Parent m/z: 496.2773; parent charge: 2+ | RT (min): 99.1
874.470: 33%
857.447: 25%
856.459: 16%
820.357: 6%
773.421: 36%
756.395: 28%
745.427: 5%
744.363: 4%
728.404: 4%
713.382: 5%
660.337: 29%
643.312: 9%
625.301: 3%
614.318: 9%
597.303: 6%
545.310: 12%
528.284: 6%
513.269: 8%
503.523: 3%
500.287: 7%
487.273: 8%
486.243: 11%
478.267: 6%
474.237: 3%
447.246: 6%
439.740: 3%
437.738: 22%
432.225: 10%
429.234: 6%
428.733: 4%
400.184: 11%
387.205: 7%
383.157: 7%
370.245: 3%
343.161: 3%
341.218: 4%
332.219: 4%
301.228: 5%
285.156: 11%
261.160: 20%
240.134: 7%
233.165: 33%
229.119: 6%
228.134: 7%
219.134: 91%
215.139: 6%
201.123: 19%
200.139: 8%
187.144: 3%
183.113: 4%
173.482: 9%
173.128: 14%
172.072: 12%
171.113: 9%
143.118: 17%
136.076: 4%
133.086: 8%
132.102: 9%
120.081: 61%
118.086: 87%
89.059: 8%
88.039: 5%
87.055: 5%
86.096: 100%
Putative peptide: FLGNLDITV (99%)
PTMs: none | Elemental formula: C46H74N10O14 | Error: +1.5 ppm | Matched intensity: 80% | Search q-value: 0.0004 | Protein: RNA-binding protein 15 (RBM15, Q96T37) | Residues: 377-385 | Protein's organism: Homo sapiens
Peaks accounted for:
874.470: 33% [b8+]
857.447: 25% [b8-NH3+]
856.459: 16% [b8-H2O+]
820.357: 6% [none]
773.421: 36% [b7+]
756.395: 28% [b7-NH3+]
745.427: 5% [a7+]
744.363: 4% [none]
728.404: 4% [none]
713.382: 5% [y7-H2O+]
660.337: 29% [b6+]
643.312: 9% [b6-NH3+]
625.301: 3% [none]
614.318: 9% [none]
597.303: 6% [none]
545.310: 12% [b5+]
528.284: 6% [b5-NH3+]
513.269: 8% [none]
503.523: 3% [none]
500.287: 7% [none]
487.273: 8% [precursor-H2O++]
486.243: 11% [none]
478.267: 6% [none]
474.237: 3% [none]
447.246: 6% [y4+]
439.740: 3% [none]
437.738: 22% [none]
432.225: 10% [b4+]
429.234: 6% [y4-H2O+]
428.733: 4% [none]
400.184: 11% [internal GNLD]
387.205: 7% [none]
383.157: 7% [none]
370.245: 3% [none]
343.161: 3% [internal NLD]
341.218: 4% [none]
332.219: 4% [y3+]
301.228: 5% [none]
285.156: 11% [internal LGN]
261.160: 20% [b2+]
240.134: 7% [none]
233.165: 33% [a2+]
229.119: 6% [internal LD]
228.134: 7% [internal NL]
219.134: 91% [y2+]
215.139: 6% [internal IT]
201.123: 19% [y2-H2O+]
200.139: 8% [internal NL-CO]
187.144: 3% [internal IT-CO]
183.113: 4% [none]
173.482: 9% [none]
173.128: 14% [none]
172.072: 12% [internal GN]
171.113: 9% [internal LG]
143.118: 17% [internal LG-CO]
136.076: 4% [none]
133.086: 8% [none]
132.102: 9% [none]
120.081: 61% [imm(F)]
118.086: 87% [y1+]
89.059: 8% [none]
88.039: 5% [imm(D)]
87.055: 5% [imm(N)]
86.096: 100% [imm(L/I)]

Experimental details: Biological source: Homo sapiens. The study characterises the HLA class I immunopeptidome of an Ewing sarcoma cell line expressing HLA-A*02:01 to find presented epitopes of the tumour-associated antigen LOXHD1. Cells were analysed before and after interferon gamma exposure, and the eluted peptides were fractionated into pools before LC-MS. Conditions of this sample: run type: fraction series; strain: SK-N-MC expressing HLA-A*02:01; material: cells; health: Ewing sarcoma; treatment: interferon gamma; dose: 100 IU/mL; time: 24 h; extract: HLA class I peptides (bb7.2 immunoprecipitation); fraction: 1. These are peptides measured without any protease digest. Mass spectrometer Orbitrap Fusion, fragmentation HCD.